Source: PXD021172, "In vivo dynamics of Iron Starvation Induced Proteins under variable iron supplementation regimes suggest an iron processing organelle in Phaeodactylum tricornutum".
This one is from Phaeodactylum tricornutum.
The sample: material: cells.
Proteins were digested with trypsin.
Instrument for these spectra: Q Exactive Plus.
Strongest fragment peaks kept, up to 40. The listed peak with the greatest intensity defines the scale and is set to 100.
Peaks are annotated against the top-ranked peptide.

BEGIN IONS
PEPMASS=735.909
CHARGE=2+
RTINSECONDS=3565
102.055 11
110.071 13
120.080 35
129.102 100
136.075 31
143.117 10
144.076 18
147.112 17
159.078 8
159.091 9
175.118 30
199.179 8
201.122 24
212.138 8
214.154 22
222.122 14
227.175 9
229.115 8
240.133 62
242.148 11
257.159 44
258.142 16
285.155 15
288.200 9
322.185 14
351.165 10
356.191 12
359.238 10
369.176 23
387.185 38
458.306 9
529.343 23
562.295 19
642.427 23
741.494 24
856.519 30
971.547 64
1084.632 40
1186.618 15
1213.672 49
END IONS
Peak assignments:
a1 102.055
y1 175.118
internal-ID-CO 201.122
internal-ID 229.115
b2-H2O 240.133
b2 258.142
y3 359.238
b3-H2O 369.176
b3 387.185
y4 458.306
y5 529.343
y6 642.427
y7 741.494
y8 856.519
y9 971.547
y10 1084.632
y11 1213.672
Possible identities: {"EKEIDDVIAVLAR": 0.99}
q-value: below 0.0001
From protein: ATP-dependent clp protease ATP-binding subunit (clpC, A0A6B9XNB8)
Protein's organism: Phaeodactylum tricornutum